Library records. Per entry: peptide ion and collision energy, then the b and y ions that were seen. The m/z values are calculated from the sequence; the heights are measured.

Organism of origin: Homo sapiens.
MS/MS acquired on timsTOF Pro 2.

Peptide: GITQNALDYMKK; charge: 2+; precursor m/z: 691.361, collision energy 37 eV
(275.208, 67) [y2]
(406.248, 69) [y3]
(514.262, 18) [b5]
(569.312, 18) [y4]
(585.299, 100) [b6]
(684.339, 48) [y5]
(797.423, 95) [y6]
(868.460, 75) [y7]
(982.503, 98) [y8]
(1110.561, 57) [y9]
(1211.609, 16) [y10]

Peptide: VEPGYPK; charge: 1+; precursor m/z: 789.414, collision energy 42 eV
(244.166, 11) [y2]
(383.193, 11) [b4]
(407.229, 7) [y3]
(546.256, 11) [b5]
(561.303, 100) [y5]
(690.346, 10) [y6]

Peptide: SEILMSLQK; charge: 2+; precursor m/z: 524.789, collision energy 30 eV
(275.171, 49) [y2]
(330.166, 36) [b3]
(388.255, 81) [y3]
(443.250, 29) [b4]
(475.287, 34) [y4]
(574.291, 100) [b5]
(606.328, 14) [y5]
(661.323, 42) [b6]

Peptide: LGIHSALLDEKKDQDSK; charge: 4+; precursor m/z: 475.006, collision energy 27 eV
(234.145, 73) [y2]
(349.172, 12) [y3]
(424.727, 100) [y7^2]
(477.230, 22) [y4]
(579.325, 21) [b6]
(603.304, 26) [y10^2]
(659.846, 11) [y11^2]
(692.409, 75) [b7]
(695.365, 71) [y12^2]
(720.352, 75) [y6]
(738.881, 21) [y13^2]
(807.410, 38) [y14^2]
(848.447, 11) [y7]

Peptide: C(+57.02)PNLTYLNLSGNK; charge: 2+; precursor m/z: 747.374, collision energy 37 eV
(318.177, 94) [y3]
(372.134, 69) [b3]
(405.209, 34) [y4]
(485.218, 100) [b4]
(518.293, 100) [y5]
(586.265, 96) [b5]
(632.336, 15) [y6]
(862.413, 75) [b7]
(908.484, 34) [y8]
(1009.531, 40) [y9]
(1122.615, 79) [y10]
(1236.658, 68) [y11]
(1333.711, 15) [y12]

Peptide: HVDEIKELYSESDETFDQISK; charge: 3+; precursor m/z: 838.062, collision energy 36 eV
(234.145, 69) [y2]
(237.135, 23) [b2]
(347.229, 21) [y3]
(352.162, 53) [b3]
(426.217, 30) [b7^2]
(475.287, 58) [y4]
(482.759, 40) [b8^2]
(564.290, 39) [b9^2]
(590.314, 30) [y5]
(594.288, 100) [b5]
(607.806, 24) [b10^2]
(672.328, 96) [b11^2]
(715.844, 10) [b12^2]
(722.383, 36) [b6]
(737.383, 53) [y6]
(773.357, 29) [b13^2]
(774.839, 41) [y13^2]
(831.381, 50) [y14^2]
(838.430, 24) [y7]
(851.426, 26) [b7]
(888.402, 72) [b15^2]
(964.510, 14) [b8]
(967.473, 41) [y8]
(1016.492, 38) [y17^2]
(1019.450, 10) [b17^2]
(1082.500, 38) [y9]
(1083.479, 49) [b18^2]
(1138.526, 51) [y19^2]
(1140.021, 44) [b19^2]
(1169.532, 12) [y10]
(1183.537, 71) [b20^2]
(1188.060, 51) [y20^2]
(1343.648, 47) [b11]
(1385.607, 28) [y12]
(1548.670, 46) [y13]

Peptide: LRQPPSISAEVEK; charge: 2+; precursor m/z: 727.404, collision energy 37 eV
(276.155, 80) [y2]
(375.224, 45) [y3]
(662.336, 100) [y6]
(679.389, 29) [b6]
(792.473, 33) [b7]
(879.505, 41) [b8]
(950.542, 84) [b9]
(959.504, 30) [y9]
(1056.557, 74) [y10]
(1079.584, 70) [b10]
(1307.695, 61) [b12]

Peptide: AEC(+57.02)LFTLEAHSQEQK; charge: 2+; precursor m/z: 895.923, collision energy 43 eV
(361.118, 47) [b3]
(404.214, 100) [y3]
(474.202, 96) [b4]
(532.273, 34) [y4]
(619.305, 56) [y5]
(621.270, 30) [b5]
(722.318, 13) [b6]
(756.363, 39) [y6]
(827.401, 35) [y7]
(956.443, 47) [y8]
(964.444, 30) [b8]
(1035.482, 15) [b9]
(1069.527, 16) [y9]
(1170.575, 70) [y10]
(1172.541, 58) [b10]
(1317.643, 73) [y11]
(1430.727, 14) [y12]
(1516.674, 33) [b13]

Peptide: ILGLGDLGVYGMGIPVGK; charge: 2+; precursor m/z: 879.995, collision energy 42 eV
(227.175, 47) [b2]
(284.197, 94) [b3]
(397.281, 42) [b4]
(400.255, 79) [y4]
(454.302, 21) [b5]
(569.329, 19) [b6]
(570.361, 25) [y6]
(682.413, 23) [b7]
(739.435, 49) [b8]
(758.423, 21) [y8]
(838.503, 62) [b9]
(921.486, 100) [y9]
(1001.567, 23) [b10]
(1077.576, 25) [y11]
(1190.660, 45) [y12]
(1246.650, 40) [b13]
(1305.687, 23) [y13]
(1359.734, 45) [b14]
(1362.709, 55) [y14]
(1475.793, 43) [y15]

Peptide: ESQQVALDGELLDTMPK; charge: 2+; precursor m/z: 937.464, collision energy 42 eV
(473.199, 81) [b4]
(572.267, 53) [b5]
(643.305, 34) [b6]
(817.449, 13) [y7]
(1003.513, 65) [y9]
(1118.540, 100) [y10]
(1170.564, 13) [b11]
(1231.624, 14) [y11]
(1302.661, 78) [y12]
(1401.729, 14) [y13]

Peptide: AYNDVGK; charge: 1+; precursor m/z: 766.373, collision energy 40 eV
(303.203, 64) [y3]
(349.151, 55) [b3]
(418.230, 30) [y4]
(464.178, 100) [b4]
(563.246, 56) [b5]
(620.267, 63) [b6]
(695.336, 27) [y6]